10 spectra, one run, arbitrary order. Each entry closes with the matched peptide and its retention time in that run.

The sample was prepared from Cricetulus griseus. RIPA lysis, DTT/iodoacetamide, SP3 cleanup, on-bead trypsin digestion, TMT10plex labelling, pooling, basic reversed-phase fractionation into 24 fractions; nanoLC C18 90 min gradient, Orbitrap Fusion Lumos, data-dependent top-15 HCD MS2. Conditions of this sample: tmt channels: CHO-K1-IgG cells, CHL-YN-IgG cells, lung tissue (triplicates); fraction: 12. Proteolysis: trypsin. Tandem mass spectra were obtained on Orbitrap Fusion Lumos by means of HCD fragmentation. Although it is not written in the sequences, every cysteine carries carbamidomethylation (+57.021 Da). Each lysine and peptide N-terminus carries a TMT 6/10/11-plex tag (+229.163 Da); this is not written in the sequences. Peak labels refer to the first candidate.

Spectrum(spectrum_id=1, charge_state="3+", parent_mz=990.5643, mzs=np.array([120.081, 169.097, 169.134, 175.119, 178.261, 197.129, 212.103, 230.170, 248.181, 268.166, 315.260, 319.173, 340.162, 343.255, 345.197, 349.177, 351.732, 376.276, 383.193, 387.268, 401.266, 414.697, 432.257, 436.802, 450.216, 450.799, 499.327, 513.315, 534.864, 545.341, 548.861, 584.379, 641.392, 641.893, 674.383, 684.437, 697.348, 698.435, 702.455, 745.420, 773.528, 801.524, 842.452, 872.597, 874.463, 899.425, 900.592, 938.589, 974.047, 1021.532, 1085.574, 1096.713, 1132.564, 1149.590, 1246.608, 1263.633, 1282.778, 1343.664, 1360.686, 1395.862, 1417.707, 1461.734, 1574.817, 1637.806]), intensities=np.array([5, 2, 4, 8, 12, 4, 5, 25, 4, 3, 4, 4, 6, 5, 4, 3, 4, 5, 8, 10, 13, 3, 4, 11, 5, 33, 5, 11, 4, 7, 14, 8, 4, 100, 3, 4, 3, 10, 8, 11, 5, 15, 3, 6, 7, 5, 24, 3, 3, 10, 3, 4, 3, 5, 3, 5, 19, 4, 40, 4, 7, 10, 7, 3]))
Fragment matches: 175.119 y1, 319.173 y3, 432.257 y4, 545.341 y5, 674.383 y6, 745.420 y7, 874.463 y8, 1021.532 y9, 1149.590 y10, 1263.633 y11, 1360.686 y12, 1461.734 y13, 1574.817 y14, 345.197 b1, 702.455 b2, 351.732 b2^2+, 801.524 b3, 401.266 b3^2+, 900.592 b4, 450.799 b4^2+, 499.327 b5^2+, 1096.713 b6, 548.861 b6^2+, 584.379 b7^2+, 1282.778 b8, 641.893 b8^2+, 1395.862 b9, 698.435 b9^2+, 1132.564 y10-NH3, 1246.608 y11-NH3, 1343.664 y12-NH3, 773.528 a3, 872.597 a4, 169.134 int(VP-CO), 197.129 int(VP), 212.103 int(PN), 268.166 int(PVA), 340.162 int(PNQ), 383.193 int(PVAD), 120.081 immonium F, 230.170 tag ion
Putative peptide: DKVVPVADIITPNQFEAELLSGR
Confidence: 99%
Next best: nothing close
tR = 74.5 min

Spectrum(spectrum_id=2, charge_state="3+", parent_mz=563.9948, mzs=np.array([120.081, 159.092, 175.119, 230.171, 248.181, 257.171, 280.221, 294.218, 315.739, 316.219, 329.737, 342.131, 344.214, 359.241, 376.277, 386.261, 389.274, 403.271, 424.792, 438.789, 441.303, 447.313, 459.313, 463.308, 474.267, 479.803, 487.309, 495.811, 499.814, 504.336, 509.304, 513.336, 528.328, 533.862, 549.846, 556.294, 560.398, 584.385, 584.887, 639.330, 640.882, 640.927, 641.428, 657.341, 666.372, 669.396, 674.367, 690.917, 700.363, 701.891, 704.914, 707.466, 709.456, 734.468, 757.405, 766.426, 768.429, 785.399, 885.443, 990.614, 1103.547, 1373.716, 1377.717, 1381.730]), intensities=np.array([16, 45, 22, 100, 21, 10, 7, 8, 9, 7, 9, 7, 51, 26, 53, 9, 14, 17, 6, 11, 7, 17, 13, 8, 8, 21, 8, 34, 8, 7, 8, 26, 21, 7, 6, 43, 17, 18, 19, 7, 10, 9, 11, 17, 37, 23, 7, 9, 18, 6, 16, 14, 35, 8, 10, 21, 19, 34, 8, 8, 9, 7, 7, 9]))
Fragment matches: 175.119 y1, 359.241 y3, 474.267 y4, 700.363 y6, 885.443 y8, 1103.547 y10, 294.218 b1^2+, 329.737 b2^2+, 403.271 b3^2+, 438.789 b4^2+, 990.614 b5, 495.811 b5^2+, 666.372 b8^2+, 701.891 b9^2+, 342.131 int(PED), 120.081 immonium F, 230.171 tag ion
Putative peptide: KAFANPEDALR
Confidence: 99%
Next best: nothing close
Looks chimeric with: NPDTQWITKPVHK (4+), giving 376.277 y1, 513.336 y2, 556.294 b3, 657.341 b4, 709.456 y4, 785.399 b5
tR = 49.4 min

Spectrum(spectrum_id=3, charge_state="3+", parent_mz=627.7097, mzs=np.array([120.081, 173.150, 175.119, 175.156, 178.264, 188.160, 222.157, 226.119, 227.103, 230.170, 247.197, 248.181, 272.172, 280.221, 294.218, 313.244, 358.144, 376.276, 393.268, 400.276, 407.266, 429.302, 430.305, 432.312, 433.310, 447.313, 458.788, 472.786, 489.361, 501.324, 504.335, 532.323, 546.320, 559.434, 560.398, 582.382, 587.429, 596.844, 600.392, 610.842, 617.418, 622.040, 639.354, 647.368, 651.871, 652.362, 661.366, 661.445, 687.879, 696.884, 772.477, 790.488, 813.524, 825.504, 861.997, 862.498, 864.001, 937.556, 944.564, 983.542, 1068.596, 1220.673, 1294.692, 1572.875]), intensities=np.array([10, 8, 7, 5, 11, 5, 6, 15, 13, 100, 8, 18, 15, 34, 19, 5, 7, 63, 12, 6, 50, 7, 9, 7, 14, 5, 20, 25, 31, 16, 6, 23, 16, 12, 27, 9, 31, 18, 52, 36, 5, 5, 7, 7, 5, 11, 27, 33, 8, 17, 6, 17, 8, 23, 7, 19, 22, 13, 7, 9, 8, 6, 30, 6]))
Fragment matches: 376.276 y1, 489.361 y2, 560.398 y3, 661.445 y4, 790.488 y5, 937.556 y6, 1068.596 y7, 1294.692 y9, 587.429 b1, 294.218 b1^2+, 813.524 b3, 407.266 b3^2+, 944.564 b4, 472.786 b4^2+, 546.320 b5^2+, 1220.673 b6, 610.842 b6^2+, 661.366 b7^2+, 696.884 b8^2+, 772.477 y5-H2O, 652.362 b7-H2O^2+, 687.879 b8-H2O^2+, 559.434 a1, 622.040 precursor-NH3^3+, 227.103 int(PE), 358.144 int(PEM), 120.081 immonium F, 230.170 tag ion
Putative peptide: KPEMFETAIK
Confidence: 99%
Next best: nothing close
tR = 55.6 min

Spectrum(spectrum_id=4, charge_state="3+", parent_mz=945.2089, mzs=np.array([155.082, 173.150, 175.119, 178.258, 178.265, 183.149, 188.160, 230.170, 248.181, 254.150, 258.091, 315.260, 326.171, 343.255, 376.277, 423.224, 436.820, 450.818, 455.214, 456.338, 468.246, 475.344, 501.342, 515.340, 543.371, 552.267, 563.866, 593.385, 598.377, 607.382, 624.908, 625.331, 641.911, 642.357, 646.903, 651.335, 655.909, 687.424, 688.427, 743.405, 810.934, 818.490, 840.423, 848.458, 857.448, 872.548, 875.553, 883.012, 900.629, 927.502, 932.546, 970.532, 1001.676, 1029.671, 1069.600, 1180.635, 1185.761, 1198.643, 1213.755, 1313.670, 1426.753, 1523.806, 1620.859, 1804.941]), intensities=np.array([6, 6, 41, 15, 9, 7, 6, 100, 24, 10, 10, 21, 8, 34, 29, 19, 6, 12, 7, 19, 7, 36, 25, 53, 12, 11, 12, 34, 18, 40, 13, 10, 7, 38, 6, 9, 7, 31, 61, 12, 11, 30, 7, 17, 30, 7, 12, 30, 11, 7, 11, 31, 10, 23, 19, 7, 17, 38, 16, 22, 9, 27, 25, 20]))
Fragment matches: 175.119 y1, 642.357 y6, 743.405 y7, 857.448 y8, 970.532 y9, 1069.600 y10, 1198.643 y11, 1313.670 y12, 1426.753 y13, 1523.806 y14, 1620.859 y15, 810.934 y15^2+, 1804.941 y17, 343.255 b1, 456.338 b2, 543.371 b3, 900.629 b4, 450.818 b4^2+, 1029.671 b5, 515.340 b5^2+, 563.866 b6^2+, 1213.755 b7, 607.382 b7^2+, 655.909 b8^2+, 818.490 b11^2+, 883.012 b12^2+, 932.546 b13^2+, 625.331 y6-NH3, 840.423 y8-NH3, 1180.635 y11-H2O, 598.377 b7-H2O^2+, 646.903 b8-H2O^2+, 315.260 a1, 1001.676 a5, 1185.761 a7, 155.082 int(PG), 254.150 int(PGV), 326.171 int(PID), 423.224 int(PPID), 455.214 int(PIDE), 468.246 int(PGVVD), 552.267 int(PPIDE), 651.335 int(PPIDEV), 687.424 int(LSKE), 230.170 tag ion
Putative peptide: LLSKEPSPPIDEVINTPGVVDR
Confidence: 99%
Next best: nothing close
tR = 63.2 min

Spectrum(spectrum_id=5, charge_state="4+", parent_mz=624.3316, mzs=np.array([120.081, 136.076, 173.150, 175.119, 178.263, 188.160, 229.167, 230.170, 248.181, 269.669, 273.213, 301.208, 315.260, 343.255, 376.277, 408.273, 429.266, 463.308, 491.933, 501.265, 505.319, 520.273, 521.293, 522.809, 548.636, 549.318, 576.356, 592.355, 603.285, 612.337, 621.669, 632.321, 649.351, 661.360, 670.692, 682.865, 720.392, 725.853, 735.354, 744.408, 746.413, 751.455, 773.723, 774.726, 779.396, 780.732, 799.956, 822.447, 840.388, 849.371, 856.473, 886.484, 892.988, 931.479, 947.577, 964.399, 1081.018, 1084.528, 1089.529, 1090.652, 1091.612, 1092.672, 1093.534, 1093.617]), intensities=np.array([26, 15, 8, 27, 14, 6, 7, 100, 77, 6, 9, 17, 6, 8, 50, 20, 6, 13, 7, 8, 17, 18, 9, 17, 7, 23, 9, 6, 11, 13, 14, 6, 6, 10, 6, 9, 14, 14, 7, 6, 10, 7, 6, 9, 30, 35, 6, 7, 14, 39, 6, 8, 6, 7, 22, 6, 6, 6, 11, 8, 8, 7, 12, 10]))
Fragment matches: 175.119 y1, 632.321 y4, 849.371 y6, 964.399 y7, 725.853 y9^2+, 840.388 y11^2+, 343.255 b1, 408.273 b3^2+, 522.809 b5^2+, 549.318 b8^3+, 621.669 b10^3+, 670.692 b11^3+, 315.260 a1, 120.081 immonium F, 136.076 immonium Y, 230.170 tag ion
Putative peptide: IKDNDKEDGCFYFR
Confidence: 99%
Next best: nothing close
tR = 52.3 min

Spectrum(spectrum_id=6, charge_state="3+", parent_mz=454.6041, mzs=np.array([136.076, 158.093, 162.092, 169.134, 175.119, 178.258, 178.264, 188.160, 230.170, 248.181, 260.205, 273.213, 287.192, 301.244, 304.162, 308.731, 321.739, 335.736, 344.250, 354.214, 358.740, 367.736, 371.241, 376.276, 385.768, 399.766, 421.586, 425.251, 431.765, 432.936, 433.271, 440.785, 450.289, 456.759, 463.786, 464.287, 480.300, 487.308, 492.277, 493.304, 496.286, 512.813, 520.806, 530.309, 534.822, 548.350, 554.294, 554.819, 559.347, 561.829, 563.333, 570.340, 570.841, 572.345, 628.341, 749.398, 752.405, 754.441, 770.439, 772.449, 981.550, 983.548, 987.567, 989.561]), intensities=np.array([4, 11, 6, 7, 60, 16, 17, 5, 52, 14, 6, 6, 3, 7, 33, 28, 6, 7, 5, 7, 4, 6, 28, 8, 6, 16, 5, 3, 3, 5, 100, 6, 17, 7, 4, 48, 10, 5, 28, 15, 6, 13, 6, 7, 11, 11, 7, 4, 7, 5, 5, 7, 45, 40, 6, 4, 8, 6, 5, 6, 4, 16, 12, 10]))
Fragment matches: 175.119 y1, 371.241 y3, 628.341 y5, 493.304 y6^2+, 367.736 b2^2+, 431.765 b3^2+, 496.286 b4^2+, 158.093 y1-NH3, 354.214 y3-NH3, 433.271 precursor-CH4SO^3+, 230.170 tag ion
Putative peptide: M(+15.99)KQEPVR
Confidence: 98%
Next best: nothing close
tR = 20.6 min

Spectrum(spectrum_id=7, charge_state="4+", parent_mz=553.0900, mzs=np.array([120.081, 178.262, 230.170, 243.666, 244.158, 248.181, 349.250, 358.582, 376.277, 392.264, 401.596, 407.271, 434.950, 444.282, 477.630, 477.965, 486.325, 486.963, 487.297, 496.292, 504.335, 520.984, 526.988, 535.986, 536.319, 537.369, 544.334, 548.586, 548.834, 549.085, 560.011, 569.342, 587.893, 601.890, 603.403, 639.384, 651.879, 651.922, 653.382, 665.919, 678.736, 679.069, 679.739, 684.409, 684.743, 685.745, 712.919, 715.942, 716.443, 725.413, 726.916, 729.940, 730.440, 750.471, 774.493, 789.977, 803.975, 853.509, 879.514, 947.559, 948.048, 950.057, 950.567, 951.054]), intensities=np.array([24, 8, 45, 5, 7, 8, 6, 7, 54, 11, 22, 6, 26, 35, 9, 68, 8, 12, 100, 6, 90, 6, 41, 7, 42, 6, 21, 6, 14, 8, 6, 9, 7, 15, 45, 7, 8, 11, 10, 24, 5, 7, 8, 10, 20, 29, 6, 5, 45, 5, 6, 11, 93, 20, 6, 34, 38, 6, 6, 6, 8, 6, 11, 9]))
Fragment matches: 376.277 y1, 504.335 y2, 603.403 y3, 750.471 y4, 879.514 y5, 537.369 b3^2+, 358.582 b3^3+, 601.890 b4^2+, 401.596 b4^3+, 665.919 b5^2+, 444.282 b5^3+, 730.440 b6^2+, 487.297 b6^3+, 803.975 b7^2+, 536.319 b7^3+, 853.509 b8^2+, 569.342 b8^3+, 486.325 y2-H2O, 244.158 y2-NH3^2+, 548.586 precursor-H2O^4+, 548.834 precursor-NH3^4+, 120.081 immonium F, 230.170 tag ion, 549.085 precursor-NH3^4+ isotope
Putative peptide: KKEEQEFVQK
Confidence: 99%
Next best: nothing close
tR = 39.3 min

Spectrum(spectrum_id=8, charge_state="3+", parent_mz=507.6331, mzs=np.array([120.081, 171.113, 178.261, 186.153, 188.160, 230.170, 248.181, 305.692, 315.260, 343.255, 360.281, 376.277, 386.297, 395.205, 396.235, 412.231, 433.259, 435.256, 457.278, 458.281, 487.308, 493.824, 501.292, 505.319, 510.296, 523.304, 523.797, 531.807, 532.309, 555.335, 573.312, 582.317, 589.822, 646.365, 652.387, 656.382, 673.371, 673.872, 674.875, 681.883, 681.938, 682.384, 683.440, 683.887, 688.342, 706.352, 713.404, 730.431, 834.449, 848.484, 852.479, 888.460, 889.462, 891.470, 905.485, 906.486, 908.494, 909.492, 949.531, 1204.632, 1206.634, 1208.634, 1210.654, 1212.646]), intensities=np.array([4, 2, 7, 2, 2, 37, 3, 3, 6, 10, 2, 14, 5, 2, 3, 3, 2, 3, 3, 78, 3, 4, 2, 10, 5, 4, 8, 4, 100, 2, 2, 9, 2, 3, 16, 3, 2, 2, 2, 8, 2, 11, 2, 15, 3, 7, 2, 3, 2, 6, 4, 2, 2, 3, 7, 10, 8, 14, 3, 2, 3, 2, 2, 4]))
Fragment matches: 376.277 y1, 505.319 y2, 652.387 y3, 433.259 y5^2+, 532.309 y7^2+, 589.822 y8^2+, 343.255 b1, 458.281 b2, 555.335 b3, 656.382 b4, 713.404 b5, 435.256 b6^2+, 573.312 b8^2+, 487.308 y2-H2O, 396.235 y4-NH3^2+, 848.484 y5-NH3, 949.531 y6-NH3, 523.304 y7-H2O^2+, 523.797 y7-NH3^2+, 852.479 b6-NH3, 315.260 a1, 412.231 int(PTGR), 688.342 int(PTGRFE), 120.081 immonium F, 230.170 tag ion
Putative peptide: LDPTGRFEK
Confidence: 99%
Next best: nothing close
tR = 48.0 min

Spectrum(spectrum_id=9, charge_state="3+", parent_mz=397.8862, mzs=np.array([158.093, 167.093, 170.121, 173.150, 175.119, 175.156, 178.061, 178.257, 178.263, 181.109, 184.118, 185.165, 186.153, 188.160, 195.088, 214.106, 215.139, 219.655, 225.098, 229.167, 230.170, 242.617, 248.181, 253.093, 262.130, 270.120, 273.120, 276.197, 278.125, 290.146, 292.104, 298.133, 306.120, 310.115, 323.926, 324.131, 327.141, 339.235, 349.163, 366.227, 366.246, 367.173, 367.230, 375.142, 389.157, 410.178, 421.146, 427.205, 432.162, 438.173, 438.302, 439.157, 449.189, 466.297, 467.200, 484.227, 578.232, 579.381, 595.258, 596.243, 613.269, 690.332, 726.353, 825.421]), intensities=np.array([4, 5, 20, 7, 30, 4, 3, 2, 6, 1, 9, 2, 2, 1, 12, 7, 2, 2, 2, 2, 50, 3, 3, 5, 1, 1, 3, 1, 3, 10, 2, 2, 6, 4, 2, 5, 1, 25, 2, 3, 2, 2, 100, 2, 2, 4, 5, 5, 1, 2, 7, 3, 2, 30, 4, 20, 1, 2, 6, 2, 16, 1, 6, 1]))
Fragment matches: 175.119 y1, 290.146 y2, 427.205 y3, 214.106 y3^2+, 484.227 y4, 242.617 y4^2+, 613.269 y5, 726.353 y6, 825.421 y7, 367.230 b1, 184.118 b1^2+, 466.297 b2, 579.381 b3, 158.093 y1-NH3, 273.120 y2-NH3, 410.178 y3-NH3, 467.200 y4-NH3, 595.258 y5-H2O, 596.243 y5-NH3, 298.133 y5-H2O^2+, 339.235 a1, 438.302 a2, 167.093 int(GH-CO), 195.088 int(GH), 225.098 int(HD-CO), 253.093 int(HD), 306.120 int(EGH-H2O), 310.115 int(GHD), 324.131 int(EGH), 439.157 int(EGHD), 230.170 tag ion
Putative peptide: HVLEGHDR
Confidence: 99%
Next best: nothing close
tR = 16.9 min

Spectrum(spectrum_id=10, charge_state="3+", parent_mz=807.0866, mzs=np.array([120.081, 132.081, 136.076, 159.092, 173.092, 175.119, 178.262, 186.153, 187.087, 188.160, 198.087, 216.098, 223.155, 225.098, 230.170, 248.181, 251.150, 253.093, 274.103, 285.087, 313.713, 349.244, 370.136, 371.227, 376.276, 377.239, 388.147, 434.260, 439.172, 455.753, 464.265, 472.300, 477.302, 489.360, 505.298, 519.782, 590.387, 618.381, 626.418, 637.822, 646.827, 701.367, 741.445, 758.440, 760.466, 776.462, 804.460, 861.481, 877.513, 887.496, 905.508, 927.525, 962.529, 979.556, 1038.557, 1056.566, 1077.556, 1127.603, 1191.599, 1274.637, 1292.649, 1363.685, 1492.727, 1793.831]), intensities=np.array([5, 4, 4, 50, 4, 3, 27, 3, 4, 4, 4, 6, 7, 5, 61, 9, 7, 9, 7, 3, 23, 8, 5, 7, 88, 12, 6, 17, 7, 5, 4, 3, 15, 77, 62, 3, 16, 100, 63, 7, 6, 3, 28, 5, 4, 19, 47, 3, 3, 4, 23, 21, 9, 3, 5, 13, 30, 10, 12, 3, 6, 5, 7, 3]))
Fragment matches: 376.276 y1, 489.360 y2, 626.418 y3, 313.713 y3^2+, 741.445 y4, 371.227 y4^2+, 927.525 y5, 464.265 y5^2+, 1056.566 y6, 1127.603 y7, 377.239 b1, 434.260 b2, 505.298 b3, 618.381 b4, 804.460 b5, 905.508 b6, 962.529 b7, 1077.556 b8, 1191.599 b9, 1292.649 b10, 1363.685 b11, 1492.727 b12, 1793.831 b14, 455.753 y5-NH3^2+, 1038.557 y6-H2O, 519.782 y6-H2O^2+, 887.496 b6-H2O, 1274.637 b10-H2O, 349.244 a1, 477.302 a3, 590.387 a4, 776.462 a5, 877.513 a6, 173.092 int(TA), 198.087 int(NT-H2O), 216.098 int(NT), 223.155 int(HL-CO), 225.098 int(DH-CO), 251.150 int(HL), 253.093 int(DH), 274.103 int(TGD), 388.147 int(TGDN), 439.172 int(WDH), 120.081 immonium F, 159.092 immonium W, 230.170 tag ion
Putative peptide: FGALWTGDNTAEWDHLK
Confidence: 99%
Next best: nothing close
tR = 69.4 min